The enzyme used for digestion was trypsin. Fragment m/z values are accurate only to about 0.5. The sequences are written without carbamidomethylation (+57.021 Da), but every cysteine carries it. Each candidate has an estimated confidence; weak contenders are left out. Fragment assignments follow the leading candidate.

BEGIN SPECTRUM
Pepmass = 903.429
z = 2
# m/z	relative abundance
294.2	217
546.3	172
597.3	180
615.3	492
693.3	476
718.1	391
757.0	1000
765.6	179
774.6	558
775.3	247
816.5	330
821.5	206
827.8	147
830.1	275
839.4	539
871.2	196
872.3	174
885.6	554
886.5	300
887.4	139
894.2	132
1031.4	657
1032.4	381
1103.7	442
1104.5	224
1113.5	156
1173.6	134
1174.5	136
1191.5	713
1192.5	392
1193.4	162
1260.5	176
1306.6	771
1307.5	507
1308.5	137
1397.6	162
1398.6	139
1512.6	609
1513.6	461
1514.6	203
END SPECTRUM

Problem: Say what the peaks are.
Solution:
294.2 y2+ +FK
546.3 y4+ +HD
693.3 y5+ +F
1031.4 y8+ +PLQ
1191.5 y9+ +C
1306.6 y10+ +D
718.1 y11++ +K
774.6 y12++ +L
615.3 b5+
775.3 b6+ +C
1113.5 b9+ +PLQ
1260.5 b10+ +F
1397.6 b11+ +H
1512.6 b12+ +D
757.0 b12++
1173.6 y9-H2O+
1174.5 y9-NH3+
597.3 b5-H2O+
821.5 y6+ or b13-H2O++
894.2 precursor-H2O++
1032.4 y8+ 13C
1192.5 y9+ 13C
1307.5 y10+ 13C
1398.6 b11+ 13C
1513.6 b12+ 13C

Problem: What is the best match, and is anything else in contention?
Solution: [Acetyl]-SELKDCPLQFHDFK
Confidence: near certain, 99%

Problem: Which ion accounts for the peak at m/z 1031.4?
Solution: m/z 1031.4 = y8+; the last 8 residues (PLQFHDFK), charge 1+.

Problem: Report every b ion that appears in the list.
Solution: b5, b6, b9, b10, b11 and b12.

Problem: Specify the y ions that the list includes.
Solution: y2, y4, y5, y8, y9, y10, y11 and y12.